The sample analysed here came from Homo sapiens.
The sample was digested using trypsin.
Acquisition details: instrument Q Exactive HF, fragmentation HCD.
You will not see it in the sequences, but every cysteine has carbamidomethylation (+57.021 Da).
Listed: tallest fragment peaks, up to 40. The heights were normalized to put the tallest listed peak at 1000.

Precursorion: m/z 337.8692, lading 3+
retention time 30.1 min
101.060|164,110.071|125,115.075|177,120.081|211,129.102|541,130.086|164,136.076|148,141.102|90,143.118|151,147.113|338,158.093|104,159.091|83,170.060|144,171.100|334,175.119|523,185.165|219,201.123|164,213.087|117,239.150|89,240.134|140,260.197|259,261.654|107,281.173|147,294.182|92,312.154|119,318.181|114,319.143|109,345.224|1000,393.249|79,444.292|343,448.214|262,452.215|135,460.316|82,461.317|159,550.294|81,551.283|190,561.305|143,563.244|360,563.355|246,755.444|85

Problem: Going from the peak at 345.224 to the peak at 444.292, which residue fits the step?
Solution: With a residue mass of 99.068, valine (V) matches the gap of 99.068.

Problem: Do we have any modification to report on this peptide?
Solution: No modifications to list.

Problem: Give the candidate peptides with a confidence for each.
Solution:
- QKPDVVGIR	secure

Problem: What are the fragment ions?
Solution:
- 175.119: y1
- 345.224: y3
- 444.292: y4
- 755.444: y7
- 158.093: y1-NH3
- 239.150: b2-H2O
- 240.134: b2-NH3
- 120.081: b2-H2O(2+)
- 452.215: b4-NH3
- 550.294: b5-H2O
- 551.283: b5-NH3
- 312.154: internal-PDV

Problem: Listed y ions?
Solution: y1, y3, y4 and y7.

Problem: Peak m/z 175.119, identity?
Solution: m/z: 175.119 | Ion: y1 | Description: the last residue (R), charge 1+

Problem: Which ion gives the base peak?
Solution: That's y3 at m/z 345.224, in other words the last 3 residues (GIR), charge 1+.

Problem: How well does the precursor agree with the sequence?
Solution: The theoretical m/z is 337.8697, which gives an error of -1.5 ppm.